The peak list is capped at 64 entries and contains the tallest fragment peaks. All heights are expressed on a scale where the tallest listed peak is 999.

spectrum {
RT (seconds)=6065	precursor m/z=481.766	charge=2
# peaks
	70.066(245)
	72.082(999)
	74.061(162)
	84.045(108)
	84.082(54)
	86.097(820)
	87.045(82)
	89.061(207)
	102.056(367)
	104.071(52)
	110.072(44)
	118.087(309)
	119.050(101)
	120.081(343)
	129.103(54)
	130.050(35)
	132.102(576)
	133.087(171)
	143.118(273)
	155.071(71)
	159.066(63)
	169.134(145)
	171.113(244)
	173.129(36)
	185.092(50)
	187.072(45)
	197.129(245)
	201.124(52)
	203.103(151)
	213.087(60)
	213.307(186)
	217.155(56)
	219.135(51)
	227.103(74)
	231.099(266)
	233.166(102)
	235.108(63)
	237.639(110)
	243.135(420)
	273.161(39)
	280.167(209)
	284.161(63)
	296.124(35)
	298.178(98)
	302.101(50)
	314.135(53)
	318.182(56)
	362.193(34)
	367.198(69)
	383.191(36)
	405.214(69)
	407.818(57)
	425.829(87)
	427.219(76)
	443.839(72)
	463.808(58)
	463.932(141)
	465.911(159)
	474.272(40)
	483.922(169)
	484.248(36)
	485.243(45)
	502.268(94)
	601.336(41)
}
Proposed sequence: VAFSPVTEL, probability 98%
PTMs: none
Elemental formula: C45H71N9O14
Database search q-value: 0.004
Taxon: Homo sapiens
Fragment annotation: 70.07 [imm. P], 72.08 [imm. V], 74.06 [imm. T], 84.05 [imm. E-H2O], 86.10 [imm. L/I], 102.06 [imm. E], 120.08 [imm. F], 132.10 [y1], 143.12 [a2], 169.13 [int PV-CO], 171.11 [b2], 173.13 [int VT-CO], 185.09 [int SP], 197.13 [int PV], 201.12 [int VT], 203.10 [int TE-CO], 213.09 [int TE-H2O], 231.10 [int TE], 235.11 [int FS], 243.14 [y2-H2O], 280.17 [int PVT-H2O], 284.16 [int SPV], 298.18 [int PVT], 318.18 [b3], 362.19 [y3], 405.21 [b4], 427.22 [int PVTE], 474.27 [a5], 502.27 [b5], 601.34 [b6]

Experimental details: The analysed material came from Homo sapiens. Conditions of this sample: strain: HAP1; material: cultured cells; extract: HLA class I immunopeptides (W6/32 immunoprecipitation). Enzyme: none (no digestion step). How were the spectra acquired? On Q Exactive HF, using HCD.